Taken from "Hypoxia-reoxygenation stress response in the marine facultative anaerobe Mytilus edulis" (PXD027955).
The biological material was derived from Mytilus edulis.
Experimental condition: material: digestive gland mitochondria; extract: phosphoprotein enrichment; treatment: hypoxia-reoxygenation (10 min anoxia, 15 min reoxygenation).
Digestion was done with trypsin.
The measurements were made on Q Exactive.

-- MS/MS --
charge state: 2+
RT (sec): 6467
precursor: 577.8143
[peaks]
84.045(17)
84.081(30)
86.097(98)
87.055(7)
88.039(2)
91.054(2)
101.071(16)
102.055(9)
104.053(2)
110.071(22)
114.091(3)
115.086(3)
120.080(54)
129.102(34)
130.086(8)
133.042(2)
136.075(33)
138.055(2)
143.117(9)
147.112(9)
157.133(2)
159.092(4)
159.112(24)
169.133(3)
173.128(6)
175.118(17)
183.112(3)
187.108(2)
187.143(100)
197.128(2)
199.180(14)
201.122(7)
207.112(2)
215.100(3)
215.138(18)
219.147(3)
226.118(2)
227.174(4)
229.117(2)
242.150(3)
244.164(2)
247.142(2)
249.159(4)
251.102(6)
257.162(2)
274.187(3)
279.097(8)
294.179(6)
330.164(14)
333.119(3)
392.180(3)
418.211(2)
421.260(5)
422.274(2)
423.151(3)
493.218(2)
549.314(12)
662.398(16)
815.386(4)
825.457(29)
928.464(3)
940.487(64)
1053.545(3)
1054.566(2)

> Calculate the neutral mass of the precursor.
Applying (m/z − 1.00728) × 2 yields 1153.614 Da.

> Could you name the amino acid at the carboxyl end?
Arginine, symbol R.

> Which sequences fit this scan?
1. TLDYLQFVR (confidence 0.99)

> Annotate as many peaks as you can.
175.118 y1+, 274.187 y2+, 421.260 y3+, 549.314 y4+, 662.398 y5+, 825.457 y6+, 940.487 y7+, 215.138 b2+, 330.164 b3+, 257.162 y2-NH3+, 197.128 b2-H2O+, 187.143 a2+, 201.122 int LD-CO, 219.147 int FV-CO, 229.117 int LD, 242.150 int LQ, 247.142 int FV, 251.102 int DY-CO, 279.097 int DY, 392.180 int LDY, 84.045 imm. Q-NH3, 86.097 imm. L/I, 88.039 imm. D, 101.071 imm. Q, 120.080 imm. F, 136.075 imm. Y

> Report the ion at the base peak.
m/z 187.143 corresponds to a2+, i.e. the first 2 residues (TL), charge 1+, minus CO.